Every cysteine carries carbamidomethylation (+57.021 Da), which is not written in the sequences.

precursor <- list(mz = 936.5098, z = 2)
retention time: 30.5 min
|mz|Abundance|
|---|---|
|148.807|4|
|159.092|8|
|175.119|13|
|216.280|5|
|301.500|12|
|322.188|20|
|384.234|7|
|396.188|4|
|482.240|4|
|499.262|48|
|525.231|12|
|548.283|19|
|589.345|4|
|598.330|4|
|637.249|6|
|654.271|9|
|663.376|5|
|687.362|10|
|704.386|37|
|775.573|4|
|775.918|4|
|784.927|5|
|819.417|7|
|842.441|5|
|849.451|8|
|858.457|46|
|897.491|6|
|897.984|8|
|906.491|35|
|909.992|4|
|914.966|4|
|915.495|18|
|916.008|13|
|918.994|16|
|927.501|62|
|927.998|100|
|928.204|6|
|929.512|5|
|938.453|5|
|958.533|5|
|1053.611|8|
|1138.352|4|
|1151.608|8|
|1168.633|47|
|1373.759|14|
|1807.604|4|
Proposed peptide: RLNDVVVKEDRPEFR (almost certain)
Modified residues: none
Theoretical neutral mass: 1871.0013 Da
Error: +2.0 ppm
Cleavages seen: 9 of 14
Source protein: Large ribosomal subunit protein uL30 (rpmD, A0ABY6IDS8)
Protein positions: 30-44
Organism: Streptomyces peucetius
Observed mass: 1871.005 Da
Annotation: y1 175.119, y2 322.188, y4 548.283, y5 704.386, y6 819.417, y11 1373.759, y14++ 858.457, b3 384.234, b4 499.262, b5 598.330, b9 1053.611, b10 1168.633, b13++ 775.918, b14++ 849.451, y5-NH3 687.362, b4-NH3 482.240, b10-NH3 1151.608, precursor-H2O++ 927.501, precursor-NH3++ 927.998

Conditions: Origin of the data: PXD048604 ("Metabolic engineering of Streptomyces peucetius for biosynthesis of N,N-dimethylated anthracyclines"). Source organism: Streptomyces peucetius subsp. caesius. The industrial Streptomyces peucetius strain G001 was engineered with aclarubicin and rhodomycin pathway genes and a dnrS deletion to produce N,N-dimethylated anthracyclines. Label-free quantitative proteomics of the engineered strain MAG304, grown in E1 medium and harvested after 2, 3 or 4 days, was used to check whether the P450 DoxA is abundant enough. Enzyme: trypsin. Recorded with HCD fragmentation (instrument: Q Exactive HF).